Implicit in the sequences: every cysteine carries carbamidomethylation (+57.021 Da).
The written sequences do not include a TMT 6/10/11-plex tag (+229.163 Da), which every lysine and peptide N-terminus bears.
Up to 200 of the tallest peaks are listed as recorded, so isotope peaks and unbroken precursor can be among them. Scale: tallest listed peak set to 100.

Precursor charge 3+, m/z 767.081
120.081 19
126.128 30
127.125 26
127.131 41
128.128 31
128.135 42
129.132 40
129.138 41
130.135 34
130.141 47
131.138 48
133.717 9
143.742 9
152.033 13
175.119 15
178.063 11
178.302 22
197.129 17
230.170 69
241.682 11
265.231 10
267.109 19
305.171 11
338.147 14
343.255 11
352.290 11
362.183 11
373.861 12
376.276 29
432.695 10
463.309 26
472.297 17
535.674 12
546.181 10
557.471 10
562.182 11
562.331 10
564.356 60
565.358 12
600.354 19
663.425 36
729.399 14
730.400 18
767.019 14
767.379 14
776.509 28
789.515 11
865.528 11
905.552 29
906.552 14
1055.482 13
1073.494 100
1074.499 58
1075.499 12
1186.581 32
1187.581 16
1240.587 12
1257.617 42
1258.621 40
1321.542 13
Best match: LEQENDDLAHELVTSK [0.99]
Bond coverage: 13 of 15 | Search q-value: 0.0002 | Measured neutral mass: 2298.221 Da | Order not fixed by the main ion series: N5-D7
Ions assigned: 126.128 reporter ion, 127.125 reporter ion, 127.131 reporter ion, 128.128 reporter ion, 128.135 reporter ion, 129.132 reporter ion, 129.138 reporter ion, 130.135 reporter ion, 130.141 reporter ion, 131.138 reporter ion, 230.170 cleaved tag, 267.109 internal HE, 338.147 internal AHE, 343.255 b1, 376.276 y1, 463.309 y2, 472.297 b2, 564.356 y3, 565.358 y3 isotope, 600.354 b3, 663.425 y4, 729.399 b4, 776.509 y5, 905.552 y6, 906.552 y6 isotope, 1055.482 b7-H2O, 1073.494 b7, 1074.499 b7 isotope, 1075.499 b7 2nd isotope, 1186.581 b8, 1187.581 b8 isotope, 1240.587 b9-NH3, 1257.617 b9, 1258.621 b9 isotope

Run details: Taxon: Mus musculus. Conditions of this sample: material: spinal cord, Triton X-100 insoluble fraction; extract: 0.5% Triton X-100 insoluble fraction. Protease used: trypsin. Instrument = Orbitrap Fusion Lumos.